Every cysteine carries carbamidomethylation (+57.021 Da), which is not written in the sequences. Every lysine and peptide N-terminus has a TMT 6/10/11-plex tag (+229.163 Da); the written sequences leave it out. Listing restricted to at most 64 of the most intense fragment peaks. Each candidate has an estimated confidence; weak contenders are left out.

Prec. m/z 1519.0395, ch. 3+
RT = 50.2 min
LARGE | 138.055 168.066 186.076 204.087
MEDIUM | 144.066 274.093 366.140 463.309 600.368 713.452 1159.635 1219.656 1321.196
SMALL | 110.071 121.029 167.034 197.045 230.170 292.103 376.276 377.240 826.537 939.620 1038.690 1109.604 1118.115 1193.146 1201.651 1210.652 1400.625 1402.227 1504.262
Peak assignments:
imm(H): 110.071
ox HexNAc fragment: 138.055
ox HexNAc fragment: 144.066
ox HexNAc-2H2O: 168.066
ox HexNAc-H2O: 186.076
ox HexNAc: 204.087
cleaved tag: 230.170
ox NeuAc-H2O: 274.093
ox NeuAc: 292.103
ox HexHexNAc: 366.140
y1: 376.276
b1: 377.240
y2: 463.309
y3: 600.368
y4: 713.452
y5: 826.537
y6: 939.620
y7: 1038.690
Y0++: 1118.115
Y1++: 1219.656
Y2++: 1321.196
Y3++: 1402.227
Interpretation: FTCNQTTDVIIIHSK plus an N-glycan near 2320 Da; its composition is open [fairly high, 90%]

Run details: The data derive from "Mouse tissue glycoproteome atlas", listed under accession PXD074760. The sample originates from Mus musculus. Proteins were subjected to digestion with trypsin. These are HCD spectra acquired on Orbitrap Exploris 240.